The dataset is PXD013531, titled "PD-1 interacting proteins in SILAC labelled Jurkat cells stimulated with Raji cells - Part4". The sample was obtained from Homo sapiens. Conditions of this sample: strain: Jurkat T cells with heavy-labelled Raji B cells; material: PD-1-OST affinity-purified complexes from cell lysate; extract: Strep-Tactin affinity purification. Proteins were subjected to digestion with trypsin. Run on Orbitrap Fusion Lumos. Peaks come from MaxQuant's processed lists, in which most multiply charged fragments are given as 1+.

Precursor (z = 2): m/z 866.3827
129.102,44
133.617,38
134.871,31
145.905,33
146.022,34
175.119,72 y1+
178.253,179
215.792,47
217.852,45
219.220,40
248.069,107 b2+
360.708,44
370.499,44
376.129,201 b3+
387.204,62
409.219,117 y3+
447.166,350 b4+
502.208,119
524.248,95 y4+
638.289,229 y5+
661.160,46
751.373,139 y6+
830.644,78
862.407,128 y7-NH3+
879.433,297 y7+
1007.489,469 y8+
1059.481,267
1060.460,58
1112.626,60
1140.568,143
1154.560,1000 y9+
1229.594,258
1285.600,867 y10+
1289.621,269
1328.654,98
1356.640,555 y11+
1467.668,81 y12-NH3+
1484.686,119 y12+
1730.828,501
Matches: {"SC[Carbamidomethyl]QAMFQQINDSFR": "99%"}
Molecular formula: C72H110N22O24S2
Precursor error: +0.2 ppm
Intensity explained: 66%
Bonds covered: 11 of 13
From protein: Enhancer of mRNA-decapping protein 4 (EDC4, Q6P2E9)
Protein positions: 1129-1142
Organism: Homo sapiens
Neutral mass: 1730.751 Da
Order taken from the database: S1-C2, S12-F13